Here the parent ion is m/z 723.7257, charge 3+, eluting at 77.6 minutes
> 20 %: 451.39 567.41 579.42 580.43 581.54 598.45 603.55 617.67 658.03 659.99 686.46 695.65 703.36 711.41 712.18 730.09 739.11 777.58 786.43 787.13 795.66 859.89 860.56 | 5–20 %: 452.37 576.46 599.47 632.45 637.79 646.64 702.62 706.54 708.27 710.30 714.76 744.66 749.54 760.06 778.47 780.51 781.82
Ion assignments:
y1	451.39
y2	598.45
y3	711.41
b3	632.45
b4	703.36
b8++	576.46
b9++	658.03
b10++	686.46
b11++	730.09
b12++	786.43
b13++	859.89
y2-H2O	580.43
y4-H2O	780.51
b12-H2O++	777.58
y1 13C	452.37
y2-H2O 13C	581.54
y2 13C	599.47
Peptide: [+304.2071]-DDPALATYYGSLFK[+304.2071]
Match confidence: 90%
Mods: a TMTpro tag on the N-terminus and a TMTpro tag on K14
Formula: C89[13C]14H155N17[15N]4O29
Share of listed intensity explained: 55%
Bonds covered: 8 of 13
Order not shown by the fragments: D1-P3, L5-Y8

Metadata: The analysed material came from Homo sapiens. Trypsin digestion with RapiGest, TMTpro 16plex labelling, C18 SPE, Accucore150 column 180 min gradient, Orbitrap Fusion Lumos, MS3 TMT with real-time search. The sample: strain: HEK293T; material: cultured cells; extract: AHA-labelled newly synthesized proteins, streptavidin enrichment. Cleavage enzyme: trypsin. Run on Orbitrap Fusion Lumos, fragmented with CID. Low-resolution MS/MS; allow 0.5 m/z on fragment masses.